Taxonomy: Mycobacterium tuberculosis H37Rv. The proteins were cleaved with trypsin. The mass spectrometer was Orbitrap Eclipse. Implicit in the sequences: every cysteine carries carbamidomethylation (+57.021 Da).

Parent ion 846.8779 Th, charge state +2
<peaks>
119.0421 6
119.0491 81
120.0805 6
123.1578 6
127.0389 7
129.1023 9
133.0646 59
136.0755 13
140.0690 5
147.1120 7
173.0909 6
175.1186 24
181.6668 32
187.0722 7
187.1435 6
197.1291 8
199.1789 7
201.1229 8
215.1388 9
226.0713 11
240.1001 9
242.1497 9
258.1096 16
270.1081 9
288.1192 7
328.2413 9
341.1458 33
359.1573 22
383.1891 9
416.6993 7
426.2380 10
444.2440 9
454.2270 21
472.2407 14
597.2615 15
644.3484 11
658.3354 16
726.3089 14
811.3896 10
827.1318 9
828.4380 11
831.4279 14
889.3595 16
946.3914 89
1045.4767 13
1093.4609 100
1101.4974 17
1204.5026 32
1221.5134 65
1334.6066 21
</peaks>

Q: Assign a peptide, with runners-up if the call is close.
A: ADATLQFGYESGYDR (99%)

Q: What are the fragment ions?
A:
y9: 1093.4609
y8: 946.3914
y10: 1221.5134
b4-H2O: 341.1458
y10-NH3: 1204.5026
y1: 175.1186
b4: 359.1573
b5-H2O: 454.2270
y11: 1334.6066
y7: 889.3595
b3: 258.1096
y5: 597.2615
b5: 472.2407
y6: 726.3089
Y immonium: 136.0755
LQ internal: 242.1497
DAT-H2O internal: 270.1081
a5: 444.2440
TL internal: 215.1388
b3-H2O: 240.1001
TL-H2O internal: 197.1291
DAT internal: 288.1192
b2: 187.0722
TL-CO internal: 187.1435
F immonium: 120.0805
AT internal: 173.0909

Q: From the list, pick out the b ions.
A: b2, b3, b4 and b5.

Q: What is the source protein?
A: L-cysteine:1D-myo-inositol 2-amino-2-deoxy-alpha-D-glucopyranoside ligase (mshC, P9WJM9), residues 166 to 180.

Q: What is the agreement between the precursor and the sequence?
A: Theoretical m/z = 846.8786, thus error = -0.9 ppm.